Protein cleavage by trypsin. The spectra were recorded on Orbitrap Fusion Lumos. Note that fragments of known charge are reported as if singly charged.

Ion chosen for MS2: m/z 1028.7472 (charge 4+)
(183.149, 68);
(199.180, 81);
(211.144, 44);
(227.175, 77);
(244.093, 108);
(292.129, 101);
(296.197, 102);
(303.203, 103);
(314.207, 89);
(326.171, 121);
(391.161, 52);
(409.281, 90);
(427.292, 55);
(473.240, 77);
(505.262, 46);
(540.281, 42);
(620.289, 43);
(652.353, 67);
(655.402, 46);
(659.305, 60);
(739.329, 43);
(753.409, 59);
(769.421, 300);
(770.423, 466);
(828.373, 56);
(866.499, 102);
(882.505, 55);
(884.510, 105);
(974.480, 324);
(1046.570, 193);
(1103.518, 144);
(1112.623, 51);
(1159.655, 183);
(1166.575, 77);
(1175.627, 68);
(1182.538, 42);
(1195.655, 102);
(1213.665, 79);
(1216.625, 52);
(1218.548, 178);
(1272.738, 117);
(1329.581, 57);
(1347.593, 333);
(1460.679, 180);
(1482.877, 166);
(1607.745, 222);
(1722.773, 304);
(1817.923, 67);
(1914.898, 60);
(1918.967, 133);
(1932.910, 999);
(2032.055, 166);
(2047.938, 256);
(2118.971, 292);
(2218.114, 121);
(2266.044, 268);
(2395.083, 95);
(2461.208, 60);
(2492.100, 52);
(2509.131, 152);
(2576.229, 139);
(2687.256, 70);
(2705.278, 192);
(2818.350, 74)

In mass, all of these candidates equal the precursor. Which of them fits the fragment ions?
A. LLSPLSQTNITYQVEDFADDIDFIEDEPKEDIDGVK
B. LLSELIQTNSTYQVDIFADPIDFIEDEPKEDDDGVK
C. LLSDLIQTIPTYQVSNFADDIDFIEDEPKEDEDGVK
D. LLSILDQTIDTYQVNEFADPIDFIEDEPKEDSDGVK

Final answer: D, LLSILDQTIDTYQVNEFADPIDFIEDEPKEDSDGVK.

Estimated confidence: very strong, 99%
Explained peaks: 183.149: int. PI-CO | 199.180: a2 | 211.144: int. PI | 227.175: b2 | 244.093: int. DQ | 292.129: int. YQ | 296.197: b3-H2O | 303.203: y3 | 314.207: b3 | 326.171: int. DPI | 391.161: int. NEF | 409.281: b4-H2O | 427.292: b4 | 473.240: int. PIDF | 505.262: y5 | 620.289: y6 | 655.402: b6 | 866.499: b8-H2O | 884.510: b8 | 974.480: y9 | 1103.518: y10 | 1112.623: b10 | 1195.655: b11-H2O | 1213.665: b11 | 1218.548: y11 | 1329.581: y12-H2O | 1347.593: y12 | 1460.679: y13 | 1607.745: y14 | 1722.773: y15 | 1914.898: y17-H2O | 1932.910: y17 | 2047.938: y18 | 2118.971: y19 | 2266.044: y20 | 2395.083: y21 | 2492.100: y22-NH3 | 2509.131: y22